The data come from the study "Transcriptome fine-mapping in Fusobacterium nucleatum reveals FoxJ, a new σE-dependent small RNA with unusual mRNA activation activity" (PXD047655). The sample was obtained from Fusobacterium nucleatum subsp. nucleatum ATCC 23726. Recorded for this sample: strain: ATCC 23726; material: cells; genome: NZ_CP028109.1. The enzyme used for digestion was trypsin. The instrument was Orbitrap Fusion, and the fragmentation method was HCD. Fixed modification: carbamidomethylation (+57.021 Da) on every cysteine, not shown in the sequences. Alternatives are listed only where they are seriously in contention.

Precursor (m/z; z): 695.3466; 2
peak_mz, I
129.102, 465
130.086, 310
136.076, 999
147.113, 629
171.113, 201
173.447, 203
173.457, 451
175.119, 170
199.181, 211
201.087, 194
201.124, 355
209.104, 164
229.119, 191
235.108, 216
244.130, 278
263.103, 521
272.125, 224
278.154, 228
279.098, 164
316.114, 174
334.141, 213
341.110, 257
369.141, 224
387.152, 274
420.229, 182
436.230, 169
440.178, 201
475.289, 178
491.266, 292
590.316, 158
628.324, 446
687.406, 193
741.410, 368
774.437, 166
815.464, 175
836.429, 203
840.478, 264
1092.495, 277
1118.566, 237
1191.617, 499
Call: DGVDYVIHAAAMK (firm)
Elemental formula: C61H96N16O19S; Mass error: +2.0 ppm; Share of listed intensity explained: 51%; Bond coverage: 9 of 12; Protein's organism: Fusobacterium nucleatum; Precursor neutral mass: 1388.679 Da; Residues the ladder does not order: D1-V3
Interpreted peaks: 129.102 y1-H2O+; 130.086 y1-NH3+; 136.076 imm. Y; 147.113 y1+; 209.104 int HA; 244.130 a3+; 272.125 b3+; 278.154 y2+; 279.098 int DY; 369.141 b4-H2O+; 387.152 b4+; 420.229 y4+; 491.266 y5+; 628.324 y6+; 741.410 y7+; 840.478 y8+; 1118.566 y10+